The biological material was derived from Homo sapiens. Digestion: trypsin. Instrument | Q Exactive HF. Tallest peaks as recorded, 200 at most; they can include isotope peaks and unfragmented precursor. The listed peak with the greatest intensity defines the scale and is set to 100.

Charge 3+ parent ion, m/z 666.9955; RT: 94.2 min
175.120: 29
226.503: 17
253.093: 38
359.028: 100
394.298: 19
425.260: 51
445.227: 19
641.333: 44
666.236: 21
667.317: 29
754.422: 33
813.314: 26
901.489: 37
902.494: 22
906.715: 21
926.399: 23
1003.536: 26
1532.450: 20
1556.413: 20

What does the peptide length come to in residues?
16 residues long.

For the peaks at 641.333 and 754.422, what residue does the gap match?
The step is 113.089; leucine or isoleucine (L/I) has residue mass 113.084 and matches it.

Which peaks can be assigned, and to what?
175.120  y1
425.260  y3
641.333  y5
754.422  y6
901.489  y7
253.093  b2
813.314  b6
926.399  b7
902.494  y7 isotope

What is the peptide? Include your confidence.
DHSYYFIATFITDHIR, 99%

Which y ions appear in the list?
y1, y3, y5, y6 and y7.

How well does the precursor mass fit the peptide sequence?
The calculated m/z comes out at 666.9951, for an error of +0.6 ppm.

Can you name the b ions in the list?
b2, b6 and b7.